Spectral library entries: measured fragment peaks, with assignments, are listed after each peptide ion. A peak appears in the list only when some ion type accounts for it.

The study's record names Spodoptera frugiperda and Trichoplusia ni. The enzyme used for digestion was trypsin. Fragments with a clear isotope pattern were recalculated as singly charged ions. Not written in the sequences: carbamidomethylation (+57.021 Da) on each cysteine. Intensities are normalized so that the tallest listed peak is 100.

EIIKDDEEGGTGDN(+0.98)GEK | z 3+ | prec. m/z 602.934
129.1025	100	y1-H2O
130.0865	22	y1-NH3
131.0817	10	internal GT-CO
141.0660	8	internal GT-H2O
147.1130	36	y1
159.0767	13	internal GT
215.1393	53	a2
225.1234	8	b2-H2O
242.1866	8	internal IK
243.1338	12	b2
244.1301	8	internal KD
258.1454	13	y2-H2O
276.1556	10	y2
333.1771	55	y3
359.1561	12	internal KDD
448.2043	47	y4
488.1992	12	internal KDDE
563.2305	15	y5
581.3279	7	b5-H2O
620.2525	46	y6
696.3575	18	b6-H2O
721.2984	16	y7
760.3102	26	y8-H2O
778.3194	10	y8
817.3315	29	y9-H2O
825.3985	14	b7-H2O
835.3436	22	y9
Certainty: 0.99

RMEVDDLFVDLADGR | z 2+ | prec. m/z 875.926
112.0869	3	immonium R-NH3
120.0809	11	immonium F
158.0929	4	y1-NH3
175.1192	7	y1
232.1404	39	y2
328.1860	12	internal VDL
417.1907	3	b3
531.2889	16	y5
614.2573	2	b5-NH3
631.2881	9	b5
729.2872	3	b6-NH3
746.3118	13	b6
859.4053	3	b7
1005.5294	6	y9
1120.5533	5	y10
1220.5616	15	b10
1519.7145	11	b13
1750.8413	100	precursor
Certainty: 0.99

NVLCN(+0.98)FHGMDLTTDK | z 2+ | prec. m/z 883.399
110.0716	13	immonium H
120.0811	8	immonium F
129.1024	18	y1-H2O
130.0865	13	y1-NH3
133.0431	8	immonium C(cam)
147.1129	22	y1
186.1238	100	a2
214.1187	74	b2
262.1398	22	y2
274.1225	6	internal LC
285.1342	6	internal FH
327.2029	23	b3
363.1871	17	y3
441.1548	7	internal HGMD
464.2354	10	y4
577.3204	11	y5
880.4083	30	y8
1017.4638	37	y9
1164.5364	28	y10
1279.5614	23	y11
1422.5653	5	y12-NH3
1439.5952	19	y12
1552.6763	9	y13
1765.7809	20	precursor
Certainty: 0.99